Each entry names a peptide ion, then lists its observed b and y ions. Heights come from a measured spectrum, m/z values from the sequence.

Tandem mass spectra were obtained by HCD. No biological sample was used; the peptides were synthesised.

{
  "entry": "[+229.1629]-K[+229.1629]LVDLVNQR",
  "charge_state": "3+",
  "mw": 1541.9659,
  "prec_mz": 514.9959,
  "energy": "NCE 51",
  "ions": [[175.119, 35.0, "y1"], [294.218, 21.0, "b1^2"], [303.178, 8.0, "y2"], [350.760, 16.0, "b2^2"], [400.294, 10.0, "b3^2"], [417.220, 6.0, "y3"], [457.807, 100.0, "b4^2"], [516.289, 5.0, "y4"], [587.428, 4.0, "b1"], [629.373, 30.0, "y5"], [700.512, 2.0, "b2"], [744.400, 6.0, "y6"], [843.468, 2.0, "y7"], [914.608, 7.0, "b4"], [956.552, 2.0, "y8"]]
}

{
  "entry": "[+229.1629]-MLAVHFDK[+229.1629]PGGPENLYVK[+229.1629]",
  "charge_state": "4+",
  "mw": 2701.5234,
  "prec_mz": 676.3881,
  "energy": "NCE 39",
  "ions": [[361.211, 8.0, "b1"], [376.276, 100.0, "y1"], [391.233, 29.0, "b5^2"], [467.609, 16.0, "b8^3"], [474.295, 15.0, "b2"], [475.344, 89.0, "y2"], [522.281, 22.0, "b7^2"], [537.974, 15.0, "b11^3"], [545.332, 58.0, "b3"], [546.319, 21.0, "y7^2"], [613.339, 16.0, "b13^3"], [638.407, 81.0, "y3"], [644.400, 82.0, "b4"], [651.354, 57.0, "b14^3"], [689.048, 9.0, "b15^3"], [700.910, 58.0, "b8^2"], [751.492, 12.0, "y4"], [781.459, 13.0, "b5"], [806.458, 10.0, "b11^2"], [830.495, 10.0, "y11^2"], [865.534, 12.0, "y5"], [961.543, 9.0, "y13^2"], [976.527, 21.0, "b14^2"], [1043.555, 12.0, "b7"]]
}

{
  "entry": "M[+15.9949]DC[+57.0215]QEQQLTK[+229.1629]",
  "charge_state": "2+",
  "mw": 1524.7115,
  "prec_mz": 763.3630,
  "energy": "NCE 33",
  "ions": [[263.070, 18.0, "b2"], [376.276, 54.0, "y1"], [423.100, 33.0, "b3"], [477.323, 100.0, "y2"], [551.159, 15.0, "b4"], [590.407, 69.0, "y3"], [680.201, 17.0, "b5"], [718.466, 50.0, "y4"], [808.260, 4.0, "b6"], [846.525, 46.0, "y5"], [936.319, 5.0, "b7"], [975.567, 27.0, "y6"], [1103.626, 11.0, "y7"]]
}

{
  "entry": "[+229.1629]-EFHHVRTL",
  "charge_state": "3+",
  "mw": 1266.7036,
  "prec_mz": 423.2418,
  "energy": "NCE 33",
  "ions": [[132.102, 4.8, "y1"], [233.150, 4.8, "y2"], [313.193, 100.0, "y5^2"], [322.174, 8.1, "b3^2"], [359.213, 62.9, "b1"], [381.722, 6.5, "y6^2"], [389.251, 19.4, "y3"], [390.703, 14.5, "b4^2"], [440.237, 4.8, "b5^2"], [455.256, 4.8, "y7^2"], [488.319, 87.1, "y4"], [506.281, 100.0, "b2"], [625.378, 70.9, "y5"], [643.340, 66.1, "b3"], [762.437, 3.2, "y6"]]
}

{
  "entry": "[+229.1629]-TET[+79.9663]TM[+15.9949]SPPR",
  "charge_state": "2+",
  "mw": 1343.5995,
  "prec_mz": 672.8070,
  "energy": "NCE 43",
  "ions": [[175.119, 55.0, "y1"], [272.172, 13.0, "y2"], [331.218, 50.0, "b1"], [369.224, 100.0, "y3"], [456.257, 34.0, "y4"], [460.260, 39.0, "b2"], [704.340, 8.0, "y6"]]
}

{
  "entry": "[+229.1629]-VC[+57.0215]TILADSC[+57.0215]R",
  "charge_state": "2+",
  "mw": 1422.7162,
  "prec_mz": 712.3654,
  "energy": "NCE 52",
  "ions": [[175.119, 100.0, "y1"], [329.239, 72.0, "b1"], [335.150, 18.0, "y2"], [422.182, 74.0, "y3"], [489.269, 75.0, "b2"], [537.209, 4.0, "y4"], [590.317, 69.0, "b3"], [703.401, 20.0, "b4"], [721.330, 3.0, "y6"], [816.485, 3.0, "b5"], [834.414, 3.0, "y7"]]
}